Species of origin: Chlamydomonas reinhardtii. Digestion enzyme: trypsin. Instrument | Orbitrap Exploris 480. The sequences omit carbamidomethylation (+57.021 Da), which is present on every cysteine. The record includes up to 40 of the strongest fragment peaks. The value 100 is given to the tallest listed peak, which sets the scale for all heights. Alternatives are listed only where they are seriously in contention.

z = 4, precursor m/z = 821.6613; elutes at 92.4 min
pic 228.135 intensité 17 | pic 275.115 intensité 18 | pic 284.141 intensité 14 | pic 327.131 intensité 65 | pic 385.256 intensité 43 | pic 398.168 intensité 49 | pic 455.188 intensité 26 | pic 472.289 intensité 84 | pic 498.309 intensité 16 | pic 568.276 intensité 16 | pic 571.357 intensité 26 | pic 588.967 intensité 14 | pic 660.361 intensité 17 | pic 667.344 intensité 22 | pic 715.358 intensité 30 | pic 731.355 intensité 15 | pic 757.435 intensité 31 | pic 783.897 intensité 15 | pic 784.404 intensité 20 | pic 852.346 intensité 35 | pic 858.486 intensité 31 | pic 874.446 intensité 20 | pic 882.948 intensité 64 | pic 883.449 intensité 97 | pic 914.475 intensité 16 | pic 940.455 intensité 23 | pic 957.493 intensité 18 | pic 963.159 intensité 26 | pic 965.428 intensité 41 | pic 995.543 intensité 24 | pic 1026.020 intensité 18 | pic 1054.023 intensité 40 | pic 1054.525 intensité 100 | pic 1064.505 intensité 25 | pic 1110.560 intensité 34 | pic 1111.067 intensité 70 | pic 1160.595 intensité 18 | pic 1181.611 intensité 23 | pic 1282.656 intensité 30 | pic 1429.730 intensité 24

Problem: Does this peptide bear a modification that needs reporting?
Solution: None to report.

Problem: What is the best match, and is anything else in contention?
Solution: DPNAPNGGELVLGGIDPTHFTGEHTWVPVTR (0.99)

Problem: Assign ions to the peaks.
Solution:
- 472.289: y4
- 571.357: y5 +V
- 757.435: y6 +W
- 858.486: y7 +T
- 995.543: y8 +H
- 1181.611: y10 +GE
- 1282.656: y11 +T
- 1429.730: y12 +F
- 715.358: y12(2+)
- 783.897: y13(2+) +H
- 882.948: y15(2+) +PT
- 588.967: y15(3+)
- 940.455: y16(2+) +D
- 1054.023: y19(2+) +GGI
- 1110.560: y20(2+) +L
- 327.131: b3 +DPN
- 398.168: b4 +A
- 852.346: b9
- 965.428: b10 +L
- 1064.505: b11 +V
- 228.135: y4-NH3(2+)
- 455.188: PNGGE internal
- 568.276: PNGGEL internal
- 784.404: y13(2+) M+1
- 883.449: y15(2+) M+1
- 1054.525: y19(2+) M+1
- 1111.067: y20(2+) M+1

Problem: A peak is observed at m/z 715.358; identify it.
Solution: The signal at m/z 715.358 is annotated y12(2+): the last 12 residues (FTGEHTWVPVTR), charge 2+.

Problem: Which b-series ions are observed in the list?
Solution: b3, b4, b9, b10 and b11.

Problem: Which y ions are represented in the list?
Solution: y4, y5, y6, y7, y8, y10, y11, y12, y13, y15, y16, y19 and y20.